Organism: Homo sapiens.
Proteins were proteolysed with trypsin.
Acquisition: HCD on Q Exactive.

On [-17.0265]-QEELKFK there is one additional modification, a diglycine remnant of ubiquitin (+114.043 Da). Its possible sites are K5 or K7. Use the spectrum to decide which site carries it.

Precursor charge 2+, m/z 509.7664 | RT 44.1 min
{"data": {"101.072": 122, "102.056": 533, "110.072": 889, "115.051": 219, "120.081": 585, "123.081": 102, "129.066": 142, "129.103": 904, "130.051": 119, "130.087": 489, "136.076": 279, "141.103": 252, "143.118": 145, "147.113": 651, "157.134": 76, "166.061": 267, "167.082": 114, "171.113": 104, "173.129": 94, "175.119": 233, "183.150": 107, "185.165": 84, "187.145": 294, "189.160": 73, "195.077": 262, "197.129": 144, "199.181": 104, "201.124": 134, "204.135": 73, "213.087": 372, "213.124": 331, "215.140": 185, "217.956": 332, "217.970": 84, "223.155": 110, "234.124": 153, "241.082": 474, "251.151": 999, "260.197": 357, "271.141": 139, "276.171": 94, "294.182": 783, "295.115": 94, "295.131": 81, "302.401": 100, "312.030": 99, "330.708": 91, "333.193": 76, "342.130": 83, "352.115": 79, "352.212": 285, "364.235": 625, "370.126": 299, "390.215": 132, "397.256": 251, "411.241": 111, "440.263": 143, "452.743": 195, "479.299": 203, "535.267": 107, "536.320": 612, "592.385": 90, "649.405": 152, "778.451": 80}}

Supporting ion data: y1 at 147.113 and y2 at 294.182. Fit: K5, not K7. Modification site K5, peptide [-17.0265]-QEELK[+114.0429]FK.

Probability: 0.99
Annotated peaks: y1-18 = 129.103; y2 = 294.182; y1 = 147.113; y3 = 536.320; immonium F = 120.081; immonium E = 102.056; y1-17 = 130.087; b2 = 241.082; a2 = 213.087; b3 = 370.126; y4 = 649.405; immonium Q = 101.072; y2-18 = 276.171; a3 = 342.130; y5 = 778.451; b3-18 = 352.115